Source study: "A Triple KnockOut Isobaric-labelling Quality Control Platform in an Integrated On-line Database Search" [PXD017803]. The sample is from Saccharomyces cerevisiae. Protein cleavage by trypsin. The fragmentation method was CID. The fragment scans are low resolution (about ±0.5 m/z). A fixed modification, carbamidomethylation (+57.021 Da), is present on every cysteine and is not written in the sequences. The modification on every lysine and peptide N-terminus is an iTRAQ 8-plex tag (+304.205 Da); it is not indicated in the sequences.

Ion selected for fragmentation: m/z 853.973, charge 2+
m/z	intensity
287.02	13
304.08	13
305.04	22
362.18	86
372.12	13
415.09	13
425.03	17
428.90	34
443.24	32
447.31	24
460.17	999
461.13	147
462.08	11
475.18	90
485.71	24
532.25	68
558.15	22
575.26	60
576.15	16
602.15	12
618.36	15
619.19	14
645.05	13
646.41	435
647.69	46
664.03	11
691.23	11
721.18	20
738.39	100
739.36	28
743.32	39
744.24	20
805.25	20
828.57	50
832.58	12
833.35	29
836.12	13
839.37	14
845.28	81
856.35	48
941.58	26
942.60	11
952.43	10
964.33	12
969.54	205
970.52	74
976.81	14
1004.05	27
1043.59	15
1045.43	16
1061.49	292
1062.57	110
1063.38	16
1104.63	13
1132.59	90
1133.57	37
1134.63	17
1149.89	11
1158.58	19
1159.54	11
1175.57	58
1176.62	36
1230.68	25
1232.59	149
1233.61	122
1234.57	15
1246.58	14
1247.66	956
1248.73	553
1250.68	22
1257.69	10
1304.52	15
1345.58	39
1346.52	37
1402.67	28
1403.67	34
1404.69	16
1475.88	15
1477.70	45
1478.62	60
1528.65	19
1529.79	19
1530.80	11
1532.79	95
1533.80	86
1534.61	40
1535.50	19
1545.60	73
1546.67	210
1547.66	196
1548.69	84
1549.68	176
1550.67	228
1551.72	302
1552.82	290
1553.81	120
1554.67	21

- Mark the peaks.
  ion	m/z
y_4+	460.17
y_5+ +D	575.26
y_6+ +Y	738.39
y_9+ +PLL	1061.49
y_10+ +N	1175.57
y_11+ +G	1232.59
y_12+ +L	1345.58
b_1+ +G	362.18
b_2+ +L	475.18
b_3+ +G	532.25
b_4+ +N	646.41
b_5+ +P	743.32
b_6+ +L	856.35
b_7+ +L	969.54
b_8+ +Y	1132.59
b_9+ +D	1247.66
b_11+ +GV	1403.67
b_12+ +E	1532.79
y_4-NH3+	443.24
y_5-NH3+	558.15
y_7-H2O+	833.35
b_9-NH3+	1230.68
a_2+	447.31
a_6+	828.57
a_7+	941.58
y_4+ isotope	461.13
y_5+ isotope	576.15
y_6+ isotope	739.36
b_5+ isotope	744.24
b_7+ isotope	970.52
y_9+ isotope	1062.57
b_8+ isotope	1133.57
y_10+ isotope	1176.62
y_11+ isotope	1233.61
b_9+ isotope	1248.73
y_12+ isotope	1346.52
b_11+ isotope	1404.69
b_12+ isotope	1533.80

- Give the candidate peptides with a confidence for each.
  GLGNPLLYDGVER (firm, 99%)

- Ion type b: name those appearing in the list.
  b1, b2, b3, b4, b5, b6, b7, b8, b9, b11 and b12.

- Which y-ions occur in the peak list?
  y4, y5, y6, y9, y10, y11 and y12.